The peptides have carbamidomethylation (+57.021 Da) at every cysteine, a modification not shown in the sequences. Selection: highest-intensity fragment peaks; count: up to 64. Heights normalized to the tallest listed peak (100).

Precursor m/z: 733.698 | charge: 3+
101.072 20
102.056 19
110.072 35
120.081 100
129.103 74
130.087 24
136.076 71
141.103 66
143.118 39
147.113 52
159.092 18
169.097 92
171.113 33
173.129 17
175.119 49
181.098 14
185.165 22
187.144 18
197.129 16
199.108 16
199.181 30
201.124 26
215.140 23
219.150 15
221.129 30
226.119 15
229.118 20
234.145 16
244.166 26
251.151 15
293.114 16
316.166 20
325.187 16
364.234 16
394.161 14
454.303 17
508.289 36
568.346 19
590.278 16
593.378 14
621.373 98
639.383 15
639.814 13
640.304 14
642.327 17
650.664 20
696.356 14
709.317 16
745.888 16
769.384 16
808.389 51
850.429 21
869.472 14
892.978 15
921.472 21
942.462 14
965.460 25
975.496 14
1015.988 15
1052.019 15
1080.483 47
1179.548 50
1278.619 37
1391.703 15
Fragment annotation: y1 +K (147.113); y2 +S (234.145); y8 (850.429); y9 +D (965.460); y10 +D (1080.483); y11 +V (1179.548); y11(2+) (590.278); y12 +V (1278.619); y12(2+) (639.814); y13 +I (1391.703); y13(2+) (696.356); y14(2+) +V (745.888); y17(2+) +TYE (942.462); b2 +PA (169.097); b3 +F (316.166); b6 +TYE (709.317); b7 +V (808.389); b8 +I (921.472); y1-18 (129.103); y1-17 (130.087); a2 (141.103); int. EV-28 (201.124); int. EV (229.118); int. YE (293.114); int. TYE (394.161); imm(Q) (101.072); imm(E) (102.056); imm(F) (120.081); imm(Y) (136.076)
Match: PAFTYEVIVVDDGSKDQTSK
ID confidence: confident
PTMs: none
Molecular formula: C97H151N23O35
Intensity explained: 55%
Protein match: Dolichyl-phosphate beta-glucosyltransferase (ALG5, Q9Y673)
Position in protein: 99-118
Organism: Homo sapiens
Precursor neutral mass: 2198.072 Da

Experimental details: Source species: Homo sapiens. The fragmentation method was HCD.